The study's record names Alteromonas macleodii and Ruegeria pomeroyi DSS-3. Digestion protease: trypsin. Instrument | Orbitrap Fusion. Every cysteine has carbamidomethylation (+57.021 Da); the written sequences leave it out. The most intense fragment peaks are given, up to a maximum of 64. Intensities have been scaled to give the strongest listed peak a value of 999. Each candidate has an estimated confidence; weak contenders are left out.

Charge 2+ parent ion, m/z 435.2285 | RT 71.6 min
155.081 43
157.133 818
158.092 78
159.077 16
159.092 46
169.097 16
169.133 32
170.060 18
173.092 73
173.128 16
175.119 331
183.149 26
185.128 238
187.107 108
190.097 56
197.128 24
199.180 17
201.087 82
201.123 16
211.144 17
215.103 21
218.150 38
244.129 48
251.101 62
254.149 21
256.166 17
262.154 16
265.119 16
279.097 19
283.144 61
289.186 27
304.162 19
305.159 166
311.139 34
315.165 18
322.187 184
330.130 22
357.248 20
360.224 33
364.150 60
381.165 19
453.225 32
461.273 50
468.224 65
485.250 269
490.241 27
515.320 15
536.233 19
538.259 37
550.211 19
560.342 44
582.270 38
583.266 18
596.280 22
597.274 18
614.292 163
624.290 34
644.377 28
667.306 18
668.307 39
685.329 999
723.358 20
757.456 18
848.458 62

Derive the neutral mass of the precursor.
M = (m/z − 1.00728) × 2 = 868.442 Da.

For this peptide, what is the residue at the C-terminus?
R = arginine.

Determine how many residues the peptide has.
Its length is 7 residues.

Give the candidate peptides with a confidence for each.
AIAEYFR, probability 99%

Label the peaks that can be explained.
y5	685.33
a2	157.13
y1	175.12
y3	485.25
b2	185.13
y2	322.19
y2-NH3	305.16
y4	614.29
int AE	201.09
y1-NH3	158.09
int AE-CO	173.09
y3-NH3	468.22
int YF-CO	283.14
int AEY	364.15
y5-NH3	668.31
int YF	311.14
y4-H2O	596.28
b3	256.17

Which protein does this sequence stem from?
Lipoprotein, putative (SPO1320, Q5LTU2, Ruegeria pomeroyi), residues 31 to 37.

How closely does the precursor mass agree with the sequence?
m/z (calc) = 435.2294; error = -2.1 ppm.